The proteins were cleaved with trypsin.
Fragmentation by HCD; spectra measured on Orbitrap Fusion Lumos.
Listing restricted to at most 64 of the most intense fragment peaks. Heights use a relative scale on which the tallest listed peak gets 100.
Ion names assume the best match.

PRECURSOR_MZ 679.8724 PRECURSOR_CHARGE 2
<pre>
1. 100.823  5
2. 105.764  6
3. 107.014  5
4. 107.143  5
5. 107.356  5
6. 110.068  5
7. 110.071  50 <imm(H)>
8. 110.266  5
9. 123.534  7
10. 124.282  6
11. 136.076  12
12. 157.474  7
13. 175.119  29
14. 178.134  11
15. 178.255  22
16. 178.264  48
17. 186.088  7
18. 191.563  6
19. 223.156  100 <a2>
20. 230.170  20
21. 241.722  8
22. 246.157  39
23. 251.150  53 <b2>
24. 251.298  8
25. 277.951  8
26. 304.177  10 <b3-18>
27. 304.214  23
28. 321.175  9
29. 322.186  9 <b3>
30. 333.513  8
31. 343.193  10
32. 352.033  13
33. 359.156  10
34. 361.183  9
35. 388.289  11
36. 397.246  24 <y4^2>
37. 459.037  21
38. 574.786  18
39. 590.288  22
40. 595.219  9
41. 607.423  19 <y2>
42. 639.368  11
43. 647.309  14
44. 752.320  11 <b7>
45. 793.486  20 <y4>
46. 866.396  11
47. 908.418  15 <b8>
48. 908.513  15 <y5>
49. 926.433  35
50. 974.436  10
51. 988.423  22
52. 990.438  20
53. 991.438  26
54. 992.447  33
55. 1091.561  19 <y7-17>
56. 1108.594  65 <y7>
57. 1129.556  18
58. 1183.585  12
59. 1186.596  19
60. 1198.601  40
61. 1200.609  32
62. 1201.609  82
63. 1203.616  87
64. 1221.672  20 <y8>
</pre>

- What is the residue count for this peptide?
  9 amino acid residues.

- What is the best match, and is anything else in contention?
  HIAEDADRK(+304.21)
Probability correct: 99%
Lower-ranked matches: -